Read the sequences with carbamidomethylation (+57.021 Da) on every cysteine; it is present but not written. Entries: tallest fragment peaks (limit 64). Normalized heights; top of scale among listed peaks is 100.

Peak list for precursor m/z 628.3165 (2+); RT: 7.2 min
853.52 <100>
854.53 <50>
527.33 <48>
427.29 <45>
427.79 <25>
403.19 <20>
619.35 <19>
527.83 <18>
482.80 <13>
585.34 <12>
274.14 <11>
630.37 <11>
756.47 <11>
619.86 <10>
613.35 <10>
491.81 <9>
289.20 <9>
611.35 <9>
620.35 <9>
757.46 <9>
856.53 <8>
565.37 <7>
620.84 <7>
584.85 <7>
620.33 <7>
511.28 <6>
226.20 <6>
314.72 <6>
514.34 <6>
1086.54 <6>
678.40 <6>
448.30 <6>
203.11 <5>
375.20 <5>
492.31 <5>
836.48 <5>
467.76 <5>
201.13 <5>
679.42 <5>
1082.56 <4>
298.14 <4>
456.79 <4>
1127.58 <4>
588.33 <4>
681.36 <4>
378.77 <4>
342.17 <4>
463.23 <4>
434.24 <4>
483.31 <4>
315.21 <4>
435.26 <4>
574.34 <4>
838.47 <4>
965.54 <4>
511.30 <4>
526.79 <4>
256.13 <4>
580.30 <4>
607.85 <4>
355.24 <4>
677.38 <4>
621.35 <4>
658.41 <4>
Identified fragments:
y2 289.20
y6 756.47
y6²⁺ 378.77
y7 853.52
y7²⁺ 427.29
y8²⁺ 491.81
y9²⁺ 527.33
y10²⁺ 584.85
b2 203.11
b3 274.14
b4 403.19
b8 838.47
y4-NH3 514.34
y7-NH3 836.48
y8-NH3 965.54
y8-H2O²⁺ 482.80
b3-H2O 256.13
a4 375.20
y5-NH3 or b6-NH3 611.35
p-H2O²⁺ 619.35
y7+i 854.53
Matches: {"SDAEPKPIENR": "99%"}
PTMs: none | Molecular formula: C52H86N16O20 | Calculated mass: 1254.6204 Da | Mass error: -1.6 ppm | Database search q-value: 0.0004 | Protein: Nucleoporin NUP145 (NUP145, P49687) | Measured neutral mass: 1254.618 Da | Order not shown by the fragments: K6-I8, N10-R11

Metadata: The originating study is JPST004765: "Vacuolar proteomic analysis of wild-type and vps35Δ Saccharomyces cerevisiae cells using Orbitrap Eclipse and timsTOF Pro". The biological source of the sample is Saccharomyces cerevisiae. Conditions of this sample: strain: BY4741; material: isolated vacuoles; genotype: vps35 deletion; time: stationary phase. The digestion used trypsin. MS2 resolution: low (0.5 m/z tolerance).